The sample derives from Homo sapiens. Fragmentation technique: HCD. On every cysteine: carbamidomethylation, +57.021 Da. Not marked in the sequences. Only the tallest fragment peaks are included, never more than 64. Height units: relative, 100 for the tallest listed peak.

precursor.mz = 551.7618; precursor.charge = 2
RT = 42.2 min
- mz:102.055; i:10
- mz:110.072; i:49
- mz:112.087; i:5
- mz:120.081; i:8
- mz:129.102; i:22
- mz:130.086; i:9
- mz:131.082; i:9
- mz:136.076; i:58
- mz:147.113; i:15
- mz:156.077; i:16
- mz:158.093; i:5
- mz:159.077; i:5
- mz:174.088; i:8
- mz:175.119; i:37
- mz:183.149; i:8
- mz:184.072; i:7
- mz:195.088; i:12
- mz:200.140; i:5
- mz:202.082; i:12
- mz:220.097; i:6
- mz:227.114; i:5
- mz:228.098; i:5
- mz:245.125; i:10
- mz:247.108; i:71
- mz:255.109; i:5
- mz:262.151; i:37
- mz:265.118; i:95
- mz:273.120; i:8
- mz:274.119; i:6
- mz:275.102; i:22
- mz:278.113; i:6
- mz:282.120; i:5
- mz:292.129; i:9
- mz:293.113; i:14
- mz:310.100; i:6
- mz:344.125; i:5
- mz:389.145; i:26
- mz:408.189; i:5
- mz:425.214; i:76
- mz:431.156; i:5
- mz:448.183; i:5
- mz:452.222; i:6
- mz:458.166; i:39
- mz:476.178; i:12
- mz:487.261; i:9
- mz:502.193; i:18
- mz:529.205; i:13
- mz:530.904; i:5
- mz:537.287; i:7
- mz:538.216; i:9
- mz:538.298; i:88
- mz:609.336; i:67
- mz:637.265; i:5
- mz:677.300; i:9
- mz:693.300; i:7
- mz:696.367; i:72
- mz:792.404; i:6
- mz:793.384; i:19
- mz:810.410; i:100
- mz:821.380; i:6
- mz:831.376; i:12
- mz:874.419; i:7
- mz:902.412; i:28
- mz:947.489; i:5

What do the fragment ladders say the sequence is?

Precursor m/z 551.7618, charge 2+, neutral mass 1101.509 Da.

Starting from water plus a proton (19.018), the y series reads from the C-terminus:
y1 175.119: +156.101 = R
y2 262.151: +87.032 = S
y3 425.214: +163.063 = Y
y4 538.298: +113.084 = L/I
y5 609.336: +71.038 = A
y6 696.367: +87.031 = S
y7 810.410: +114.043 = N
From the last y ion up to MH+: 292.11 = a gap consistent with E + Y

What the steps support is (292.11 Da)NSALYSR; they leave the rest open. I and L are not distinguished.

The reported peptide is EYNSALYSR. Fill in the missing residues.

Gap 292.11 -> EY (292.106)
Whole peptide: calculated 1101.509 Da, measured 1101.509.

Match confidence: confident
Peak annotations:
y1	175.119
y2	262.151
y3	425.214
y4	538.298
y5	609.336
y6	696.367
y7	810.410
b2	293.113
y1-NH3	158.093
y2-NH3	245.125
y3-NH3	408.189
y7-H2O	792.404
y7-NH3	793.384
b2-H2O	275.102
b3-H2O	389.145
b4-H2O	476.178
a1	102.055
a2	265.118
int SA-CO	131.082
int SA	159.077
int NS-CO	174.088
int NS-H2O	184.072
int NS	202.082
int NSA-H2O	255.109
int NSA	273.120
int YN	278.113
imm(R-NH3)	112.087
imm(Y)	136.076